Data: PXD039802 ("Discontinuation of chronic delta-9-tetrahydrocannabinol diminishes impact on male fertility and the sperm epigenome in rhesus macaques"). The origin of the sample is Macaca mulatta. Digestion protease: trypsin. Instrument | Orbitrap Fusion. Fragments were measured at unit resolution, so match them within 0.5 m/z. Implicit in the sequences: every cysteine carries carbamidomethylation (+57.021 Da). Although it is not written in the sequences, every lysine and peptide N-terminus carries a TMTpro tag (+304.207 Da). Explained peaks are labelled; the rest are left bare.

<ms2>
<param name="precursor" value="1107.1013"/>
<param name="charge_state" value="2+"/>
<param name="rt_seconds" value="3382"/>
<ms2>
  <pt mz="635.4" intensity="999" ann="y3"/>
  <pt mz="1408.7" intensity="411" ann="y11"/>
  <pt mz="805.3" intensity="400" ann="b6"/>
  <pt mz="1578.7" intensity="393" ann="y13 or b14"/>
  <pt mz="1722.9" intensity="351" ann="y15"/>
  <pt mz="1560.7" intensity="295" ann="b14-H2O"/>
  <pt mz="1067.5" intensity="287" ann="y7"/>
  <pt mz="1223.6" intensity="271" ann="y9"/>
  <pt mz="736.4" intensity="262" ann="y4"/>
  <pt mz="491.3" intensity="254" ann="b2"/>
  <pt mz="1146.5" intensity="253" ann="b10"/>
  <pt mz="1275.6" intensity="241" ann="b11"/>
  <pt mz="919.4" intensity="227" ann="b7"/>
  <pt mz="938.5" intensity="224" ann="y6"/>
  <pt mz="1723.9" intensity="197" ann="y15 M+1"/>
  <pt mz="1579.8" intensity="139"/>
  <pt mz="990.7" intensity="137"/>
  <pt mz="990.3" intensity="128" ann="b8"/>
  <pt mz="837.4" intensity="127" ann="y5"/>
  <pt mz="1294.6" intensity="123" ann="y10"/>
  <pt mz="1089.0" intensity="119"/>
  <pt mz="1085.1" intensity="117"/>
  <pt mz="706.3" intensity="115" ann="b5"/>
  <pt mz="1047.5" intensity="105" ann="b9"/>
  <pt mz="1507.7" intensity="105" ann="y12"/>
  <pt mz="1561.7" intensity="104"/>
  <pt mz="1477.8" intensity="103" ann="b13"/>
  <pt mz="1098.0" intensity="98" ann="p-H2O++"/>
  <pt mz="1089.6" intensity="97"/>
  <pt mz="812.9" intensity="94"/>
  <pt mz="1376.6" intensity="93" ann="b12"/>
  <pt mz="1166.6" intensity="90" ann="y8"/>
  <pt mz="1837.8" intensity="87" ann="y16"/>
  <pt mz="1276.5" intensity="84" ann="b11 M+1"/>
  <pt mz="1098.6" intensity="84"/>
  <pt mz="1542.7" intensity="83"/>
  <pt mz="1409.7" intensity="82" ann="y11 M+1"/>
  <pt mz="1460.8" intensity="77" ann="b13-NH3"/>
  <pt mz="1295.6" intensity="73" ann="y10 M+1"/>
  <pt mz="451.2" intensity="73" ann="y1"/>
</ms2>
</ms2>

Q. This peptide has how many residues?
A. Residues: 17.

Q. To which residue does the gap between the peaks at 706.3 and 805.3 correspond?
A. The spacing of 99.0 matches valine (V), whose residue mass is 99.1.

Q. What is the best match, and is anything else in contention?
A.
1) ADGSAVNAGVETTTPSK (prob. 0.99)

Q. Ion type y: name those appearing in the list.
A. y1, y3, y4, y5, y6, y7, y8, y9, y10, y11, y12, y15 and y16.